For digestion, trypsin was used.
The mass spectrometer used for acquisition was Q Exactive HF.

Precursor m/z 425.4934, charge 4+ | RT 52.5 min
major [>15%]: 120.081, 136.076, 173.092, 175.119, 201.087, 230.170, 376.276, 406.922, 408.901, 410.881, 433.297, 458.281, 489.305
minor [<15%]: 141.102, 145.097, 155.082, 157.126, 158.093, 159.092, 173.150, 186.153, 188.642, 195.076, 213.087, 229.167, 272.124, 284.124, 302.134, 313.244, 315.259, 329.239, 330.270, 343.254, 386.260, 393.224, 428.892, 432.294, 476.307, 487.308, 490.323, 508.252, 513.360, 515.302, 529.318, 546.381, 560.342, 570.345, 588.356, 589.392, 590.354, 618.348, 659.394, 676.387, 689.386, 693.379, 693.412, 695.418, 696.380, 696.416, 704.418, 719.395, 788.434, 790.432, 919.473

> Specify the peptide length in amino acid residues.
11 residues.

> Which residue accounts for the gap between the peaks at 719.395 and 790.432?
The gap is 71.037, which matches alanine (A), residue mass 71.037.

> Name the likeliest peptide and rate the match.
1) MK[+229.1629]ETAEAYLGK[+229.1629]: 0.99

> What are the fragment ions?
y2 (433.297); whole tag (230.170); imm Y (136.076); y1 (376.276); b2 (489.305); y3 (546.381); b3 (618.348); int. K[+229.1629]ET-H2O (570.345); b6 (919.473); int. ETA-H2O (284.124); int. K[+229.1629]ET (588.356); int. AEA (272.124); int. ETA (302.134); b5 (790.432); b4 (719.395); int. K[+229.1629]ETA (659.394); a3 (590.354); y1++ (188.642)

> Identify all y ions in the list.
y1, y2 and y3.

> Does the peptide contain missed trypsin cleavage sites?
Missed sites: 1, after K2.

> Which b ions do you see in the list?
b2, b3, b4, b5 and b6.

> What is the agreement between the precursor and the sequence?
Theoretical m/z = 425.4930, thus error = +1.0 ppm.